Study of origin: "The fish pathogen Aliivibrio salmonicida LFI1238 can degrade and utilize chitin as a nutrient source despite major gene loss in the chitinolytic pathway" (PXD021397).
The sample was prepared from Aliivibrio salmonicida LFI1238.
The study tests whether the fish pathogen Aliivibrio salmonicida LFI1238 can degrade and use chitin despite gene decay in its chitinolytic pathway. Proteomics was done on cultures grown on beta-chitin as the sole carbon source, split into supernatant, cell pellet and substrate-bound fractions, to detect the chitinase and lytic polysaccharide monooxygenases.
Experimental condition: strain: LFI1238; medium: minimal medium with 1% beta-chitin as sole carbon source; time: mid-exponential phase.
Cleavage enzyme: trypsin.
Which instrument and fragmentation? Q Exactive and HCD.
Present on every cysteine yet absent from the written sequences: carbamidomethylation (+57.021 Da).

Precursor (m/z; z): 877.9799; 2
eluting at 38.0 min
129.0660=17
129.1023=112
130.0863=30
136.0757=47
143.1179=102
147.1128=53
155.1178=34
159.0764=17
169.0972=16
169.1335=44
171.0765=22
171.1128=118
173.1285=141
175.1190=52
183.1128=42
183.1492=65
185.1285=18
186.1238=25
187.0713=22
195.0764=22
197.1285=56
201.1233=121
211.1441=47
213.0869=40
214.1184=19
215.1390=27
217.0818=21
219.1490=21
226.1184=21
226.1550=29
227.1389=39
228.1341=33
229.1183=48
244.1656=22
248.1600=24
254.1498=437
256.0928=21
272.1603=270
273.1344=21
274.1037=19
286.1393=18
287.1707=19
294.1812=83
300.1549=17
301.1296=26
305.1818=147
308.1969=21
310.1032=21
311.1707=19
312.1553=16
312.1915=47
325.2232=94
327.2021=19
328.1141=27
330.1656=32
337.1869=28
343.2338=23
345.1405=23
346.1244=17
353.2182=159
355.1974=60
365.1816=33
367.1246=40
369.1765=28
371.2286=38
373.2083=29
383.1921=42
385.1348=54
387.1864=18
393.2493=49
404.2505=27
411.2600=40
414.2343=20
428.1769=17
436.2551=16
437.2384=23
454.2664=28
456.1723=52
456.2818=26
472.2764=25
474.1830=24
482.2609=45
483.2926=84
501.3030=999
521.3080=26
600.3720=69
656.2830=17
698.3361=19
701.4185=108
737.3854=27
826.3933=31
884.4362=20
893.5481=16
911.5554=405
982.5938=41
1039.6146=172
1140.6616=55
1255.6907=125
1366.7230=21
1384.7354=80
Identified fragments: y1 at 147.1128, y2 at 248.1600, y3 at 305.1818, y4 at 404.2505, y5 at 501.3030, y6 at 600.3720, y7 at 701.4185, y9 at 911.5554, y9 2+ at 456.2818, y10 at 982.5938, y11 at 1039.6146, y12 at 1140.6616, y13 at 1255.6907, y14 at 1384.7354, b2 at 171.1128, b3 at 272.1603, b4 at 371.2286, y1-H2O at 129.1023, y1-NH3 at 130.0863, y3-H2O at 287.1707, y5-H2O at 483.2926, y9-H2O at 893.5481, y14-H2O at 1366.7230, b3-H2O at 254.1498, b4-H2O at 353.2182, b5-H2O at 482.2609, b7-H2O at 698.3361, b9-H2O at 826.3933, a2 at 143.1179, a3 at 244.1656, a4 at 343.2338, int GA at 129.0660, int TG at 159.0764, int AP at 169.0972, int VP-CO at 169.1335, int TV-CO at 173.1285, int TV-H2O at 183.1128, int PI-CO at 183.1492, int VP at 197.1285, int TV at 201.1233, int PI at 211.1441, int LT at 215.1390, int N(+0.98)T at 217.0818, int GAP at 226.1184, int VE at 229.1183, int N(+0.98)TG-H2O at 256.0928, int N(+0.98)TG at 274.1037, int PIT-H2O at 294.1812, int TVE-H2O at 312.1553, int PIT at 312.1915, int EN(+0.98)T-H2O at 328.1141, int TVE at 330.1656, int N(+0.98)TGA at 345.1405, int EN(+0.98)T at 346.1244, int PVGT at 355.1974, int PITV at 411.2600
Possible sequences:
  GLTVEN(+0.98)TGAPITVPVGTK (near certain)
Monoisotopic mass: 1753.9462 Da
Explained intensity: 79%
Backbone bonds with an ion: 15 of 17
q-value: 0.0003
From protein: ATP synthase subunit beta (atpD, B6EHG4)
Position in protein: 66-83
Organism: Aliivibrio salmonicida